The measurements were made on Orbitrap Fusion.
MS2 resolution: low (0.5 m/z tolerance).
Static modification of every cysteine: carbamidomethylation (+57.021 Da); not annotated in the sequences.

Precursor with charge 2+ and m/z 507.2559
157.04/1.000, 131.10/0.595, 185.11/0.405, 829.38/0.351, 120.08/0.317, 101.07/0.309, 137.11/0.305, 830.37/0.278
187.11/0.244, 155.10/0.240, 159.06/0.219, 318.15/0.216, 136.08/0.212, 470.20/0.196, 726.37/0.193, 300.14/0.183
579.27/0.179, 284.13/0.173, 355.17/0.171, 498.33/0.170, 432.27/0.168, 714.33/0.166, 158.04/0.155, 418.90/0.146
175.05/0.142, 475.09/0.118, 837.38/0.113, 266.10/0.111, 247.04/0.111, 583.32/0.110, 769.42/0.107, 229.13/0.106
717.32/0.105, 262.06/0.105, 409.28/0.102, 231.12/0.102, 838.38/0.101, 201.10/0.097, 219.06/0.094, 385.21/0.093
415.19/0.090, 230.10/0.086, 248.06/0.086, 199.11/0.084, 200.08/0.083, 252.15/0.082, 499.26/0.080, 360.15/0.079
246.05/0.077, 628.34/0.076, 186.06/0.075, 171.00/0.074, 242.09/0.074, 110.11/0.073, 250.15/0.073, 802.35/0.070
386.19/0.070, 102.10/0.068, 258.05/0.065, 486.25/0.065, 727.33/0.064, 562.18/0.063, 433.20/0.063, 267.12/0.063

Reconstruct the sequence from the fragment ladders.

Precursor m/z 507.2559 at 2+ works out to 1012.497 Da neutral mass.

y series, read from the C-terminus, starting from water plus a proton (19.018):
y(n) 155.10: +136.08 = a gap (residues unknown)
y(n) 284.13: +129.03 = E
y(n) 355.17: +71.04 = A
y(n) 470.20: +115.03 = D
y(n) 583.32: +113.12 = L/I
y(n) 714.33: +131.01 = M
y(n) 829.38: +115.05 = D
Gap from the last y ion to MH+: 184.12 = tentatively A + L/I, or P + S, order unknown

b ions, from the N-terminus, starting at a proton (1.007):
b2 185.11: +184.10 = tentatively A + L/I, or P + S, order unknown
b3 300.14: +115.03 = D

Sequence with mass gaps: (184.10 Da)DMLDAE(136.08 Da). L stands for leucine or isoleucine, which have the same mass.

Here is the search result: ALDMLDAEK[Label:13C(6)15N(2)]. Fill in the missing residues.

- AL: calculated 184.121, observed 184.10
- K[Label:13C(6)15N(2)]: calculated 136.109, observed 136.08
Peptide mass: 1012.499 Da (calculated).

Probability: 99%
Fragment matches:
137.11  y1-H2O+
155.10  y1+
157.04  a2+
185.11  b2+
266.10  y2-H2O+
284.13  y2+
300.14  b3+
355.17  y3+
415.19  y7++
470.20  y4+
498.33  prec-H2O++
583.32  y5+
714.33  y6+
829.38  y7+